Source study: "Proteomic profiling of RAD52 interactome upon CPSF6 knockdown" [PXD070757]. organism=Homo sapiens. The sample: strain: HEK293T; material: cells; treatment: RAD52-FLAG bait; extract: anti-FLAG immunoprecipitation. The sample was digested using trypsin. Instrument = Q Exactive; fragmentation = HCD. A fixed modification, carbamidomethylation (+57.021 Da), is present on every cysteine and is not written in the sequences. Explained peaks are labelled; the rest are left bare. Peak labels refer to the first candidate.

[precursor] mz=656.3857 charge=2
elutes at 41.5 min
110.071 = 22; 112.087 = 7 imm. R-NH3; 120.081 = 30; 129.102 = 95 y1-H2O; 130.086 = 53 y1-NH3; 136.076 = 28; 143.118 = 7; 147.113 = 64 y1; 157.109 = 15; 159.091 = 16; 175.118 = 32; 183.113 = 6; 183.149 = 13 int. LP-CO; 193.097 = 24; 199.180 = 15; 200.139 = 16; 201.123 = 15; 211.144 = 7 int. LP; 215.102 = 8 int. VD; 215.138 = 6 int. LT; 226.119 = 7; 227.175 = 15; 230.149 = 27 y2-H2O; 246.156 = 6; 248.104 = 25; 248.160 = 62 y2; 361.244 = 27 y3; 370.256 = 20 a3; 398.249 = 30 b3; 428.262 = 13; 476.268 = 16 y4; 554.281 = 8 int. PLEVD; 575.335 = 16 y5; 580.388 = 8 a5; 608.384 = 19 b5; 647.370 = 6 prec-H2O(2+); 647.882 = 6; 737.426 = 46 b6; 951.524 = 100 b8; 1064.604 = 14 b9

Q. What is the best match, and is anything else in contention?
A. RQLPLEVDLTK
Match probability: 99%
Next best: none found

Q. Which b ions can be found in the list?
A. b3, b5, b6, b8 and b9.

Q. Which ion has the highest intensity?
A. m/z 951.524 represents b8, namely the first 8 residues (RQLPLEVD), charge 1+.

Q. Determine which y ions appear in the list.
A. y1, y2, y3, y4 and y5.

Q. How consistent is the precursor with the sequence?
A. Since the calculated m/z is 656.3852, the error works out to +0.8 ppm.